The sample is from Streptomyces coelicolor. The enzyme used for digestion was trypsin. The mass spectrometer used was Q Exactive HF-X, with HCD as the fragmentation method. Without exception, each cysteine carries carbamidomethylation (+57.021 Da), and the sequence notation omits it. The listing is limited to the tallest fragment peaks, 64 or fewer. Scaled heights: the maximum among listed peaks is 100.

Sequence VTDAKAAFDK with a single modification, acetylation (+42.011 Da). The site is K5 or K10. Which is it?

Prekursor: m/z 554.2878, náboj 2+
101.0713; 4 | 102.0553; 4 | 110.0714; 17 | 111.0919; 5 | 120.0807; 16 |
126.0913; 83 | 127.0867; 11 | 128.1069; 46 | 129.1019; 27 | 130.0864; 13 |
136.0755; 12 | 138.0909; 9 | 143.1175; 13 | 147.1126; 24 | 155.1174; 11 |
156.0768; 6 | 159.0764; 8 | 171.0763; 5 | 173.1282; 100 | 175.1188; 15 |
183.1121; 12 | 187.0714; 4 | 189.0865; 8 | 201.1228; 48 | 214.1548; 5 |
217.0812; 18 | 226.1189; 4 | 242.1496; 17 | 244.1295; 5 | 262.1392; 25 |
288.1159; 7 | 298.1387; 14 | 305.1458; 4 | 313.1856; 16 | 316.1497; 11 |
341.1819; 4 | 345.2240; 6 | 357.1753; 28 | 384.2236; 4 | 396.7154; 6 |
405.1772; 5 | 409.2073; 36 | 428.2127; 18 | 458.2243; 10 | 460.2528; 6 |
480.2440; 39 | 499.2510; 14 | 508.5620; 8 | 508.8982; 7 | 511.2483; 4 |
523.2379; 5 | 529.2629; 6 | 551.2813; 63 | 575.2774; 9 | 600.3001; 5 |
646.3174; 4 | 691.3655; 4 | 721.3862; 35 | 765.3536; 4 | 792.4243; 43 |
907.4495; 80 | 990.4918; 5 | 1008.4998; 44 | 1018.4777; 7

The site is K5: VTDAK(ac)AAFDK. A fit to y3 at 409.2073, y4 at 480.2440 and y5 at 551.2813 is obtained with K5 and not with K10.

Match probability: 0.99
Assigned peaks: 120.0807 is Imm-F | 126.0913 is Imm-K(ac)-NH3 | 129.1019 is y1-H2O | 130.0864 is y1-NH3 | 143.1175 is Imm-K(ac) | 147.1126 is y1 | 159.0764 is int. DA-CO | 173.1282 is a2 | 183.1121 is b2-H2O | 187.0714 is int. DA | 189.0865 is int. TD-CO | 201.1228 is b2 | 214.1548 is int. AK(ac)-CO | 217.0812 is int. TD | 242.1496 is int. AK(ac) | 244.1295 is y2-H2O | 262.1392 is y2 | 288.1159 is int. TDA | 298.1387 is b3-H2O | 313.1856 is int. AK(ac)A | 316.1497 is b3 | 341.1819 is b7-H2O^2 | 357.1753 is int. DAK(ac) | 384.2236 is int. AK(ac)AA | 396.7154 is y7^2 | 405.1772 is int. AAFD | 409.2073 is y3 | 428.2127 is int. DAK(ac)A | 458.2243 is int. TDAK(ac) | 460.2528 is int. K(ac)AAF | 480.2440 is y4 | 551.2813 is y5 | 721.3862 is y6 | 792.4243 is y7 | 907.4495 is y8 | 990.4918 is y9-H2O | 1008.4998 is y9